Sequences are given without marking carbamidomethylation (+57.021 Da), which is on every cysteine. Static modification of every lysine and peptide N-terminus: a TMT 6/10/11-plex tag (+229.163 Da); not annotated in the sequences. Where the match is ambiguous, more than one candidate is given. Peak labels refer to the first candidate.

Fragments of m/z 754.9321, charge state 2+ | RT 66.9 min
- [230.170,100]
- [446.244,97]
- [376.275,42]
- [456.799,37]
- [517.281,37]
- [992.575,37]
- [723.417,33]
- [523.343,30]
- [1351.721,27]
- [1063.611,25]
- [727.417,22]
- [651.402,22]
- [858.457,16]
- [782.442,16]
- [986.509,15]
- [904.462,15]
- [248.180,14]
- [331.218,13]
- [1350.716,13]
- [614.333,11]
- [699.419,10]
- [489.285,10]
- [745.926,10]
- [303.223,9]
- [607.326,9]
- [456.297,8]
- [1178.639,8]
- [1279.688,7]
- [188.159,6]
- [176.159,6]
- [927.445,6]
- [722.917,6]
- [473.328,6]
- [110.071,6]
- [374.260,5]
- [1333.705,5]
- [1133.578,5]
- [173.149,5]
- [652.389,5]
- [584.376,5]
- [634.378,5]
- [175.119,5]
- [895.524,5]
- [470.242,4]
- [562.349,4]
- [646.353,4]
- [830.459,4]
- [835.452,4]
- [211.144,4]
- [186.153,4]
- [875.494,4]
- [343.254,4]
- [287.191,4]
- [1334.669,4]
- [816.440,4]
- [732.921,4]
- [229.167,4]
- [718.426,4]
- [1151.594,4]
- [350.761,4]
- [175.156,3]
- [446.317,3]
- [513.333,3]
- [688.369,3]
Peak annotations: y1 +K at 376.275, y2 +F at 523.343, y3 +Q at 651.402, y4 +M at 782.442, y5 +L at 895.524, y6 +P at 992.575, y7 +A at 1063.611, y8 +D at 1178.639, b1 +T at 331.218, b2 +D at 446.244, b3 +A at 517.281, b4 +P at 614.333, b5 +L at 727.417, b6 +M at 858.457, b7 +Q at 986.509, b8 +F at 1133.578, y3-NH3 at 634.378, a1 at 303.223, a3 at 489.285, a5 at 699.419, a6 at 830.459, p-H2O++ at 745.926, internal-PL at 211.144, internal-PLMQ at 470.242, cleaved tag at 230.170
Top candidate: TDAPLMQFK (near certain)
Theoretical neutral mass: 1507.8474 Da
Mass error: +1.5 ppm
Intensity explained: 65%
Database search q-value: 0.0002
Residues whose order the peaks leave open: none

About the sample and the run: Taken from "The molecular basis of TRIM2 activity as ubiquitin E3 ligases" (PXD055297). Species listed for the study: Homo sapiens and Mus musculus. Conditions of this sample: method: TMT isobaric labelling, high pH reversed-phase fractionation, nanoLC-MS/MS DDA; fraction: fraction 3. Peptides were produced with trypsin as the protease. Fragmented by HCD.